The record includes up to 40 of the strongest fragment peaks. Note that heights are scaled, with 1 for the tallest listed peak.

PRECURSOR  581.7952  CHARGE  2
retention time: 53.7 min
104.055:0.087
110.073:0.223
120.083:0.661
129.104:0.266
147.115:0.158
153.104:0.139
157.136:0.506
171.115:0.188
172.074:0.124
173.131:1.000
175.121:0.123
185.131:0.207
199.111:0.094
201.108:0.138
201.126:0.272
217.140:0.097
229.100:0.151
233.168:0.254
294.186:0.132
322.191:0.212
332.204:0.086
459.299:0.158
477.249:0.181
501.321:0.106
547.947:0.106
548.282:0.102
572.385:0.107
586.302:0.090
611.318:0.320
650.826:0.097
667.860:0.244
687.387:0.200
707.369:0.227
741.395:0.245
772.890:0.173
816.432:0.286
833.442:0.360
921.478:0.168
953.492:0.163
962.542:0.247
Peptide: NGGTPWLDFR (confidence 90%)
Mods: none; Error: +16.4 ppm; Cleavages seen: 4 of 9; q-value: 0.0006; Observed mass: 1161.576 Da
Marked peaks:
imm F	120.083
b2	172.074
y1	175.121
y2	322.191
y6	833.442

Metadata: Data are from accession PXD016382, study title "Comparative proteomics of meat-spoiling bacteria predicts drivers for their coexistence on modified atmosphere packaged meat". Recorded for this sample: material: bacterial cells; medium: meat simulation medium; time: exponential growth phase. Digestion was done with trypsin. Recorded with HCD fragmentation (instrument: Q Exactive HF-X).